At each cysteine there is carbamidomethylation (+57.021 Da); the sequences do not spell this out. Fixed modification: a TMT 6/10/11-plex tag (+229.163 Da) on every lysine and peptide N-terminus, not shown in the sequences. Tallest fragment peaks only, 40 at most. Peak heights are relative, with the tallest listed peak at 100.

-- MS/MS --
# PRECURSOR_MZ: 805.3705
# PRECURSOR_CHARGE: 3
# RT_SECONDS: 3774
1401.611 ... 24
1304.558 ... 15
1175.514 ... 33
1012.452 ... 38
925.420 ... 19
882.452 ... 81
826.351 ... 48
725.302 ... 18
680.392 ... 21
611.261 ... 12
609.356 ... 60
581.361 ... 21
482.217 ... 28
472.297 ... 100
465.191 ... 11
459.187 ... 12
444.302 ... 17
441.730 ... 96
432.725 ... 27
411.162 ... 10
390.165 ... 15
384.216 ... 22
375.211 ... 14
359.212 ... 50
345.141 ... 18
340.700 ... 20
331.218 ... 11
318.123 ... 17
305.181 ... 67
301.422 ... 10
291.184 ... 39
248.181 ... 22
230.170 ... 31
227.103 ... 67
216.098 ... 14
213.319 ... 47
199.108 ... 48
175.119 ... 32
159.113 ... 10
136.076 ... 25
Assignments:
m/z 175.119: y1 +R
m/z 482.217: y3 +FC
m/z 611.261: y4 +E
m/z 725.302: y5 +N
m/z 826.351: y6 +T
m/z 925.420: y7 +V
m/z 1012.452: y8 +S
m/z 1175.514: y9 +Y
m/z 1304.558: y10 +E
m/z 1401.611: y11 +P
m/z 359.212: b1 +E
m/z 472.297: b2 +L
m/z 609.356: b3 +H
m/z 305.181: b3++
m/z 680.392: b4 +A
m/z 340.700: b4++
m/z 384.216: b5++ +S
m/z 882.452: b6 +D
m/z 441.730: b6++
m/z 318.123: y2-NH3
m/z 465.191: y3-NH3
m/z 375.211: b5-H2O++
m/z 432.725: b6-H2O++
m/z 331.218: a1
m/z 444.302: a2
m/z 581.361: a3
m/z 199.108: PE-CO internal
m/z 216.098: TN internal
m/z 227.103: PE internal
m/z 345.141: TNE internal
m/z 390.165: PEY internal
m/z 411.162: HASD internal
m/z 136.076: immonium Y
m/z 230.170: tag ion
Likeliest peptide: ELHASDMPEYSVTNEFCR
How sure: 99%
Elemental formula: C100[13C]4H157N26[15N]O35S2
Precursor mass error: +0.6 ppm
Organism: Mus musculus
Observed mass: 2413.090 Da
Order not fixed by the main ion series: F16-C17

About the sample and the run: The biological material was derived from Mus musculus. enzyme=trypsin. Fragmentation was carried out by HCD, with Q Exactive HF as the instrument.